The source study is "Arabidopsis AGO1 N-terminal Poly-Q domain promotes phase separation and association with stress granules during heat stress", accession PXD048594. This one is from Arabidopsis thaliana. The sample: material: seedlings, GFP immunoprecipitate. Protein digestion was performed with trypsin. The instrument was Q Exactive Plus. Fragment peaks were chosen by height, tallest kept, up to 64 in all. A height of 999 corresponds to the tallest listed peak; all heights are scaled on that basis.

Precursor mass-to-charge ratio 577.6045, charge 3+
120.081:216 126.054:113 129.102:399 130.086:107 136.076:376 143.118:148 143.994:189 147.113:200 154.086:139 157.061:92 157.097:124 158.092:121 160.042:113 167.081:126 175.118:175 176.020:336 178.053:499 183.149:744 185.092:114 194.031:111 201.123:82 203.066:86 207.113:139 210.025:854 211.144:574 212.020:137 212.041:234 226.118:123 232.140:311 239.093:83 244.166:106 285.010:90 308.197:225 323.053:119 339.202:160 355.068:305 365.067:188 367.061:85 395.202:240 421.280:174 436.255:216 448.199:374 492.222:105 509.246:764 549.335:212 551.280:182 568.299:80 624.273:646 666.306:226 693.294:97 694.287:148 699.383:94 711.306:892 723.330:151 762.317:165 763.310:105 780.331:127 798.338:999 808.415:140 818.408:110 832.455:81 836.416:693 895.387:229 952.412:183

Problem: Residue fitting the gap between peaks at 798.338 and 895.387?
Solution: With a residue mass of 97.053, proline (P) matches the gap of 97.049.

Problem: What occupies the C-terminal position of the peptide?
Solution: Arginine, written R.

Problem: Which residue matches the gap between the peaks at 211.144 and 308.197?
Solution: Spacing 97.053 -> proline (P), residue mass 97.053.

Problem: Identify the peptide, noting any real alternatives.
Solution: LPPLQDDGPSSDNYGR - 99%

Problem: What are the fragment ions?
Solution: 175.118 is y1; 232.140 is y2; 395.202 is y3; 509.246 is y4; 624.273 is y5; 711.306 is y6; 798.338 is y7; 895.387 is y8; 448.199 is y8++; 952.412 is y9; 211.144 is b2; 308.197 is b3; 421.280 is b4; 549.335 is b5; 836.416 is b8; 158.092 is y1-NH3; 492.222 is y4-NH3; 693.294 is y6-H2O; 694.287 is y6-NH3; 780.331 is y7-H2O; 818.408 is b8-H2O; 183.149 is a2; 808.415 is a8; 157.097 is int PS-CO; 167.081 is int PS-H2O; 185.092 is int PS; 203.066 is int SD; 339.202 is int PLQ; 436.255 is int PPLQ; 551.280 is int PPLQD; 666.306 is int PPLQDD; 136.076 is imm(Y)